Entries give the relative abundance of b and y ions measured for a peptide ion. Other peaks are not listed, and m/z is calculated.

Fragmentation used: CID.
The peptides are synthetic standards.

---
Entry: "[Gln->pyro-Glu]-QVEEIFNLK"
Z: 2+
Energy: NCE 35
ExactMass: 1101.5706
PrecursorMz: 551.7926
data:
- [211.108, 40, "b2+"]
- [260.197, 50, "y2+"]
- [261.158, 20, "y4++"]
- [317.700, 10, "y5++"]
- [340.150, 70, "b3+"]
- [374.240, 200, "y3+"]
- [382.221, 20, "y6++"]
- [446.742, 60, "y7++"]
- [469.193, 420, "b4+"]
- [496.277, 70, "y8++"]
- [521.308, 1000, "y4+"]
- [582.277, 510, "b5+"]
- [634.392, 290, "y5+"]
- [729.345, 140, "b6+"]
- [763.435, 90, "y6+"]
- [843.388, 40, "b7+"]
- [892.477, 10, "y7+"]
- [956.472, 70, "b8+"]

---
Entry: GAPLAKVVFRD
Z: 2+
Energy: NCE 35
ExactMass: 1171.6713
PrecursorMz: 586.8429
data:
- [226.119, 10, "b3+"]
- [290.146, 10, "y2+"]
- [339.203, 20, "b4+"]
- [382.227, 60, "y6++"]
- [410.240, 100, "b5+"]
- [417.745, 20, "y7++"]
- [437.214, 40, "y3+"]
- [442.274, 10, "b9++"]
- [474.287, 10, "y8++"]
- [520.324, 200, "b10++"]
- [522.814, 1000, "y9++"]
- [536.283, 110, "y4+"]
- [538.335, 20, "b6+"]
- [558.332, 80, "y10++"]
- [635.351, 180, "y5+"]
- [637.403, 50, "b7+"]
- [736.472, 30, "b8+"]
- [763.446, 180, "y6+"]
- [834.483, 120, "y7+"]
- [883.540, 10, "b9+"]
- [947.567, 30, "y8+"]
- [1044.620, 20, "y9+"]

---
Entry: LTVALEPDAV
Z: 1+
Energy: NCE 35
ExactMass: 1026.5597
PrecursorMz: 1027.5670
data:
- [314.207, 21, "b3+"]
- [385.245, 32, "b4+"]
- [401.203, 347, "y4+"]
- [498.329, 84, "b5+"]
- [530.246, 137, "y5+"]
- [627.371, 832, "b6+"]
- [643.330, 116, "y6+"]
- [714.367, 158, "y7+"]
- [724.424, 11, "b7+"]
- [813.435, 84, "y8+"]
- [839.451, 63, "b8+"]
- [910.488, 1000, "b9+"]
- [914.483, 53, "y9+"]

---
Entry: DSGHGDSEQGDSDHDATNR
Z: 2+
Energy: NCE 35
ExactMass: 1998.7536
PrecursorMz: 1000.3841
data:
- [390.210, 40, "y3+"]
- [397.147, 60, "b4+"]
- [454.168, 40, "b5+"]
- [461.247, 340, "y4+"]
- [485.678, 20, "b10++"]
- [569.195, 230, "b6+"]
- [576.274, 90, "y5+"]
- [656.227, 40, "b7+"]
- [713.333, 730, "y6+"]
- [785.270, 220, "b8+"]
- [802.314, 90, "y15++"]
- [828.359, 190, "y7+"]
- [870.844, 130, "y16++"]
- [899.355, 190, "y17++"]
- [913.328, 160, "b9+"]
- [915.391, 640, "y8+"]
- [942.871, 1000, "y18++"]
- [970.350, 90, "b10+"]
- [1030.418, 70, "y9+"]
- [1085.377, 560, "b11+"]
- [1087.440, 160, "y10+"]
- [1172.409, 50, "b12+"]
- [1215.499, 160, "y11+"]
- [1287.436, 430, "b13+"]
- [1344.541, 20, "y12+"]
- [1424.495, 140, "b14+"]
- [1431.573, 380, "y13+"]
- [1539.521, 170, "b15+"]
- [1546.600, 50, "y14+"]
- [1603.621, 120, "y15+"]
- [1610.559, 20, "b16+"]
- [1825.649, 40, "b18+"]

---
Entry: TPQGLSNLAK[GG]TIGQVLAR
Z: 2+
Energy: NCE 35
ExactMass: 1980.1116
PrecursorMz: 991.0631
data:
- [327.166, 50, "b3+"]
- [359.240, 180, "y3+"]
- [384.188, 60, "b4+"]
- [458.309, 220, "y4+"]
- [497.272, 120, "b5+"]
- [550.333, 60, "y9++"]
- [562.807, 50, "b10++"]
- [584.304, 110, "b6+"]
- [586.367, 250, "y5+"]
- [613.330, 110, "b11++"]
- [642.393, 80, "y11++"]
- [643.389, 1000, "y6+"]
- [669.872, 100, "b12++"]
- [698.347, 120, "b7+"]
- [699.415, 70, "y12++"]
- [742.931, 220, "y13++"]
- [756.473, 610, "y7+"]
- [762.412, 130, "b14++"]
- [799.473, 260, "y14++"]
- [811.431, 250, "b8+"]
- [827.984, 350, "y15++"]
- [857.520, 910, "y8+"]
- [868.489, 90, "b16++"]
- [882.468, 190, "b9+"]
- [892.013, 240, "y16++"]
- [904.007, 120, "b17++"]
- [940.539, 730, "y17++"]
- [1099.658, 600, "y9+"]
- [1124.606, 390, "b10+"]
- [1170.695, 710, "y10+"]
- [1225.654, 210, "b11+"]
- [1283.779, 330, "y11+"]
- [1338.738, 330, "b12+"]
- [1395.759, 110, "b13+"]
- [1397.822, 400, "y12+"]
- [1484.854, 540, "y13+"]
- [1523.818, 210, "b14+"]
- [1597.938, 70, "y14+"]
- [1622.886, 200, "b15+"]
- [1654.960, 260, "y15+"]
- [1735.970, 130, "b16+"]
- [1783.018, 20, "y16+"]
- [1807.007, 100, "b17+"]

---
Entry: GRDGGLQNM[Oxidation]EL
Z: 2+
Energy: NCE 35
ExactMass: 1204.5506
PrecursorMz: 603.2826
data:
- [214.130, 40, "b2+"]
- [261.145, 40, "y2+"]
- [329.157, 40, "b3+"]
- [342.675, 10, "b7++"]
- [386.178, 40, "b4+"]
- [408.180, 110, "y3+"]
- [443.200, 50, "b5+"]
- [473.214, 160, "b9++"]
- [522.223, 340, "y4+"]
- [537.735, 1000, "b10++"]
- [556.284, 280, "b6+"]
- [574.772, 20, "y10++"]
- [650.281, 130, "y5+"]
- [684.342, 540, "b7+"]
- [763.365, 30, "y6+"]
- [798.385, 150, "b8+"]
- [820.387, 30, "y7+"]
- [877.408, 30, "y8+"]
- [945.421, 230, "b9+"]
- [992.435, 80, "y9+"]
- [1074.463, 30, "b10+"]

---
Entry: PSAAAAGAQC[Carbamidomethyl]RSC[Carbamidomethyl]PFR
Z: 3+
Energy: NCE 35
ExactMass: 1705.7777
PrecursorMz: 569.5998
data:
- [175.119, 22, "y1+"]
- [185.092, 65, "b2+"]
- [256.129, 43, "b3+"]
- [290.139, 11, "y4++"]
- [327.166, 76, "b4+"]
- [398.203, 76, "b5+"]
- [411.706, 22, "y6++"]
- [419.240, 22, "y3+"]
- [469.241, 109, "b6+"]
- [491.721, 43, "y7++"]
- [521.248, 54, "b11++"]
- [526.262, 98, "b7+"]
- [555.750, 315, "y8++"]
- [579.271, 22, "y4+"]
- [591.269, 65, "y9++"]
- [597.299, 33, "b8+"]
- [619.779, 533, "y10++"]
- [644.780, 54, "b13++"]
- [655.298, 652, "y11++"]
- [666.303, 33, "y5+"]
- [690.817, 424, "y12++"]
- [693.306, 33, "b14++"]
- [725.358, 65, "b9+"]
- [726.335, 620, "y13++"]
- [761.854, 728, "y14++"]
- [766.840, 54, "b15++"]
- [805.370, 1000, "y15++"]
- [1041.489, 11, "b11+"]

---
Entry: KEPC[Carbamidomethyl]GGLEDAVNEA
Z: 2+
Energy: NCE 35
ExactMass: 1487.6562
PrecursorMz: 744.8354
data:
- [258.145, 30, "b2+"]
- [333.140, 110, "y3+"]
- [355.198, 20, "b3+"]
- [371.681, 10, "b7++"]
- [432.209, 30, "y4+"]
- [503.246, 30, "y5+"]
- [515.228, 50, "b4+"]
- [529.235, 50, "b10++"]
- [572.250, 20, "b5+"]
- [578.769, 40, "b11++"]
- [618.273, 60, "y6+"]
- [629.271, 40, "b6+"]
- [635.790, 150, "b12++"]
- [700.312, 1000, "b13++"]
- [871.398, 110, "b8+"]
- [917.421, 10, "y9+"]
- [974.443, 40, "y10+"]
- [986.425, 90, "b9+"]
- [1057.462, 120, "b10+"]
- [1156.530, 480, "b11+"]
- [1231.526, 190, "y12+"]
- [1270.573, 100, "b12+"]

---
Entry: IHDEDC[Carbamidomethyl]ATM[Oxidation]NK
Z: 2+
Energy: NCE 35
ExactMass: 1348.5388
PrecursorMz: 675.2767
data:
- [251.150, 340, "b2+"]
- [261.156, 70, "y2+"]
- [366.177, 130, "b3+"]
- [370.657, 10, "y6++"]
- [408.191, 30, "y3+"]
- [495.220, 30, "b4+"]
- [509.239, 100, "y4+"]
- [545.202, 20, "b9++"]
- [580.276, 60, "y5+"]
- [602.224, 40, "b10++"]
- [610.247, 300, "b5+"]
- [618.735, 1000, "y10++"]
- [740.307, 150, "y6+"]
- [770.277, 40, "b6+"]
- [841.315, 60, "b7+"]
- [855.333, 100, "y7+"]
- [942.362, 30, "b8+"]
- [984.376, 190, "y8+"]
- [1089.398, 30, "b9+"]
- [1099.403, 810, "y9+"]
- [1203.441, 40, "b10+"]